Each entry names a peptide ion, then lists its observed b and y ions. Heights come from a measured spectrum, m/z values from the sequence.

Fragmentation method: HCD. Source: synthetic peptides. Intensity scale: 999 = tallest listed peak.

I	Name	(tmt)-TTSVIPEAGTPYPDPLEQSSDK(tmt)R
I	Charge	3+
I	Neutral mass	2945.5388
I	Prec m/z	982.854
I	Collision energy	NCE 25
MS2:
266.692:444 "y2²⁺"
644.857:999 "y9²⁺"
731.450:333 "b5"
750.896:111 "y11²⁺"
880.954:222 "y13²⁺"
1108.555:222 "y18²⁺"
1658.848:111 "b14"
$$$$

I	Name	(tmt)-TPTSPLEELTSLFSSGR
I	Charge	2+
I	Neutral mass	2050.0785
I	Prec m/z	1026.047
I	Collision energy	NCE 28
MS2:
175.119:30 "y1"
232.140:20 "y2"
331.218:999 "b1"
406.204:40 "y4"
529.318:70 "b3"
553.273:70 "y5"
616.350:240 "b4"
666.357:30 "y6"
718.375:20 "y13²⁺"
753.389:50 "y7"
761.891:20 "y14²⁺"
826.487:40 "b6"
854.437:50 "y8"
860.941:210 "y16²⁺"
955.530:60 "b7"
967.521:80 "y9"
1084.572:90 "b8"
1096.563:90 "y10"
1197.656:40 "b9"
1225.606:30 "y11"
1298.704:30 "b10"
1435.743:170 "y13"
1522.775:50 "y14"
1720.875:280 "y16"
$$$$

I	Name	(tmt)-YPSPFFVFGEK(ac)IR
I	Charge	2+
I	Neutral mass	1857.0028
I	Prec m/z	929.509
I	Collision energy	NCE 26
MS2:
175.119:80 "y1"
393.234:999 "b1"
458.309:60 "y3"
490.286:30 "b2"
577.318:120 "b3"
641.353:30 "y10²⁺"
644.373:30 "y5"
733.396:50 "y12²⁺"
791.441:50 "y6"
890.509:50 "y7"
1037.578:40 "y8"
1067.576:40 "b7"
1281.699:60 "y10"
1368.731:30 "y11"
1400.709:30 "b10"
1465.784:380 "y12"
$$$$

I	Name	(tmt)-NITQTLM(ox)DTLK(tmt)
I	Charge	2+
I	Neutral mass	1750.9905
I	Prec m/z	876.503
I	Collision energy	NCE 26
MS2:
344.213:619 "b1"
376.276:899 "y1"
457.297:639 "b2"
489.360:160 "y2"
558.345:360 "b3"
590.407:999 "y3"
686.403:420 "b4"
705.434:280 "y4"
787.451:280 "b5"
852.470:210 "y5"
900.535:290 "b6"
965.554:180 "y6"
1066.602:270 "y7"
1162.598:470 "b8"
1194.660:180 "y8"
1295.708:400 "y9"
1376.729:180 "b10"
1408.792:150 "y10"
$$$$

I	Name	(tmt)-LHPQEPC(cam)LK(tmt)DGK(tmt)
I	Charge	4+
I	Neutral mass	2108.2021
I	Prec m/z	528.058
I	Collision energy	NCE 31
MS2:
240.660:30 "b2²⁺"
289.187:10 "b3²⁺"
343.254:130 "b1"
353.216:200 "b4²⁺"
376.276:50 "y1"
417.737:280 "b5²⁺"
425.921:190 "y7³⁺"
433.297:100 "y2"
453.295:80 "y4²⁺"
466.264:20 "b6²⁺"
480.313:669 "b2"
509.837:70 "y5²⁺"
521.302:10 "b9³⁺"
543.973:460 "y10³⁺"
546.279:40 "b7²⁺"
548.324:50 "y3"
559.645:20 "b10³⁺"
589.852:100 "y6²⁺"
638.378:999 "y7²⁺"
702.900:310 "y8²⁺"
705.424:20 "b4"
766.929:50 "y9²⁺"
815.455:20 "y10²⁺"
834.467:70 "b5"
$$$$

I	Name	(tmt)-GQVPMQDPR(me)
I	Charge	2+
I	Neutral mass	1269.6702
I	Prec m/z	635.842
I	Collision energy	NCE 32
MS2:
189.135:70 "y1"
286.187:999 "y2"
287.192:110 "b1"
415.250:70 "b2"
514.319:180 "b3"
742.412:20 "b5"
757.366:40 "y6"
856.435:10 "y7"
870.471:20 "b6"
984.493:20 "y8"
985.497:539 "b7"
$$$$

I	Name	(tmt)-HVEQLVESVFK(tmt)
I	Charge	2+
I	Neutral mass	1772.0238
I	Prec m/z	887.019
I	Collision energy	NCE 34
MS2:
367.229:999 "b1"
376.276:533 "y1"
466.298:599 "b2"
523.344:466 "y2"
595.340:400 "b3"
622.413:133 "y3"
709.445:333 "y4"
723.399:400 "b4"
836.483:333 "b5"
838.487:400 "y5"
935.551:266 "b6"
937.556:266 "y6"
1050.640:133 "y7"
1064.594:200 "b7"
1151.626:67 "b8"
1178.698:133 "y8"
1250.694:67 "b9"
1307.741:200 "y9"
1406.809:133 "y10"
$$$$

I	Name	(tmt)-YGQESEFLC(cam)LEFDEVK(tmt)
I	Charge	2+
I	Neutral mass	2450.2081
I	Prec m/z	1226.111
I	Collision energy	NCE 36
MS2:
376.276:999 "y1"
393.234:315 "b1"
450.255:163 "b2"
475.344:348 "y2"
578.314:358 "b3"
604.387:815 "y3"
707.356:500 "b4"
719.414:195 "y4"
794.388:206 "b5"
866.482:391 "y5"
923.431:576 "b6"
995.525:239 "y6"
1070.499:478 "b7"
1108.609:76 "y7"
1183.583:413 "b8"
1268.639:271 "y8"
1343.614:250 "b9"
1381.724:87 "y9"
1456.698:65 "b10"
1528.792:163 "y10"
1585.741:174 "b11"
1744.866:109 "y12"
1847.836:206 "b13"
$$$$

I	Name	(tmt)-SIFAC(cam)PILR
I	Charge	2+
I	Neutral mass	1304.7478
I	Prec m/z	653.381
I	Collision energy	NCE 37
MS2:
175.119:759 "y1"
288.203:120 "y2"
317.202:450 "b1"
430.286:270 "b2"
498.340:180 "y4"
577.355:380 "b3"
648.392:639 "b4"
658.370:110 "y5"
729.408:190 "y6"
808.422:999 "b5"
876.476:390 "y7"
905.475:50 "b6"
989.560:240 "y8"
1018.559:280 "b7"
1131.643:200 "b8"
$$$$

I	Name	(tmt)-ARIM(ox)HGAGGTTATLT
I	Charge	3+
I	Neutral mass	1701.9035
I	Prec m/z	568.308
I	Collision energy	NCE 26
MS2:
120.066:75 "y1"
233.150:245 "y2"
334.197:38 "y3"
491.776:19 "b7²⁺"
548.798:19 "b9²⁺"
599.322:151 "b10²⁺"
649.845:207 "b11²⁺"
685.364:584 "b12²⁺"
735.888:999 "b13²⁺"
792.430:57 "b14²⁺"
$$$$

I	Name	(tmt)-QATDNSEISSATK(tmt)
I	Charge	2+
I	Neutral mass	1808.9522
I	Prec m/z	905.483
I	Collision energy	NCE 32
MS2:
358.229:659 "b1"
376.276:460 "y1"
429.266:360 "b2"
477.323:370 "y2"
530.314:200 "b3"
548.361:200 "y3"
635.393:280 "y4"
645.341:999 "b4"
722.425:679 "y5"
759.383:180 "b5"
835.509:370 "y6"
846.415:140 "b6"
964.551:130 "y7"
975.458:470 "b7"
1051.583:280 "y8"
1088.542:310 "b8"
1165.626:619 "y9"
1175.574:160 "b9"
1262.606:110 "b10"
1280.653:180 "y10"
1333.643:130 "b11"
1381.701:290 "y11"
1434.691:170 "b12"
1452.738:420 "y12"
$$$$

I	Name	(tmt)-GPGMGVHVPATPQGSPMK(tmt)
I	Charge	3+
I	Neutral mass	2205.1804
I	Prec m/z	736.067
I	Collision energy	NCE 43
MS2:
287.192:80 "b1"
302.688:30 "y3²⁺"
376.276:330 "y1"
433.231:210 "b7²⁺"
441.266:100 "b3"
482.765:20 "b8²⁺"
487.271:20 "y7²⁺"
507.316:90 "y2"
572.306:180 "b4"
573.313:20 "y9²⁺"
604.369:529 "y3"
629.328:899 "b5"
691.401:90 "y4"
728.396:999 "b6"
748.422:220 "y5"
865.455:260 "b7"
876.481:30 "y6"
964.524:30 "b8"
973.534:140 "y7"
1074.582:10 "y8"
1242.671:20 "y10"
$$$$

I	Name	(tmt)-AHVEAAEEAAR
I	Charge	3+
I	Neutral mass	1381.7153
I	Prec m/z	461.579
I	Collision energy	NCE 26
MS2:
175.119:60 "y1"
219.637:200 "b2²⁺"
246.156:40 "y2"
269.171:290 "b3²⁺"
288.143:10 "y5²⁺"
301.207:60 "b1"
317.193:150 "y3"
323.661:30 "y6²⁺"
333.692:979 "b4²⁺"
359.180:20 "y7²⁺"
369.211:769 "b5²⁺"
404.729:220 "b6²⁺"
438.266:999 "b2"
446.236:280 "y4"
469.251:130 "b7²⁺"
473.235:30 "y9²⁺"
533.772:70 "b8²⁺"
537.335:140 "b3"
569.291:20 "b9²⁺"
575.278:390 "y5"
646.315:440 "y6"
666.377:80 "b4"
717.353:649 "y7"
737.414:40 "b5"
808.451:30 "b6"
846.395:350 "y8"
945.464:20 "y9"
$$$$

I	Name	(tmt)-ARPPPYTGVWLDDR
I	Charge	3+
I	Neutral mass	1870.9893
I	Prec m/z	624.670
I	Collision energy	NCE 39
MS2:
175.119:539 "y1"
229.158:30 "b2²⁺"
277.684:40 "b3²⁺"
290.146:999 "y2"
301.207:140 "b1"
326.211:50 "b4²⁺"
374.737:70 "b5²⁺"
405.173:60 "y3"
456.269:60 "b6²⁺"
457.308:80 "b2"
506.793:30 "b7²⁺"
518.257:70 "y4"
535.303:220 "b8²⁺"
584.837:270 "b9²⁺"
659.825:50 "y11²⁺"
677.877:140 "b10²⁺"
704.336:140 "y5"
734.419:30 "b11²⁺"
791.933:260 "b12²⁺"
803.405:40 "y6"
849.446:70 "b13²⁺"
860.426:140 "y7"
961.474:110 "y8"
1069.599:70 "b8"
1124.537:30 "y9"
1168.668:80 "b9"
1221.590:50 "y10"
1415.695:40 "y12"
$$$$